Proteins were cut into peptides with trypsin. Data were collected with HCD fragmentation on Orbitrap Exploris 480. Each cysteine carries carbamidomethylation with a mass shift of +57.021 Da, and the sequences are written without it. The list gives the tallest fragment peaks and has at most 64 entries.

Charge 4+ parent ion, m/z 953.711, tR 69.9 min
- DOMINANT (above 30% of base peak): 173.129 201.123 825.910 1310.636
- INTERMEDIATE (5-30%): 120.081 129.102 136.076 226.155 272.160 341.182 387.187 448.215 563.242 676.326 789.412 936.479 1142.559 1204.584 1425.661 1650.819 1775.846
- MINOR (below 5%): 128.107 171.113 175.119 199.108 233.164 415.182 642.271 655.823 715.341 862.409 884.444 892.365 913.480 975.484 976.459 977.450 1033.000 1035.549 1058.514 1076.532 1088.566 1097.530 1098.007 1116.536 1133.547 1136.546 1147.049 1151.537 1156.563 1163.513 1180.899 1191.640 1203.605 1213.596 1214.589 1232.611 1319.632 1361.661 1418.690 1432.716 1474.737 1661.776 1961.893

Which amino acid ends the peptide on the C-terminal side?
Arginine, i.e. R.

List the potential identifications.
SIADPTSEFSQDKLVEIGEDPKDPGGYFIIN(deam)GSER (near certain, 99%)

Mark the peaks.
120.081 (Imm-F), 136.076 (Imm-Y), 171.113 (IG internal), 173.129 (a2+), 175.119 (y1+), 199.108 (PT internal), 201.123 (b2+), 226.155 (PK internal), 272.160 (b3+), 341.182 (DPK internal), 387.187 (b4+), 415.182 (PTSE internal), 448.215 (y4+), 563.242 (y5+), 655.823 (y12++), 676.326 (y6+), 789.412 (y7+), 825.910 (y15++), 936.479 (y8+), 976.459 (y18++), 1033.000 (y19++), 1076.532 (y29+++), 1097.530 (y20++), 1142.559 (y31+++), 1147.049 (y21++), 1156.563 (y10+), 1163.513 (b11+), 1180.899 (y32+++), 1203.605 (y22++), 1204.584 (y33+++), 1213.596 (y11+), 1214.589 (y11+ 13C), 1310.636 (y12+), 1319.632 (b25-H2O++), 1425.661 (y13+), 1432.716 (y26++), 1650.819 (y15+)

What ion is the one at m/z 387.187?
The ion b4+ gives the peak at m/z 387.187; it corresponds to the first 4 residues (SIAD), charge 1+.

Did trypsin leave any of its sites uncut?
Missed sites: 2, after K13 and K22.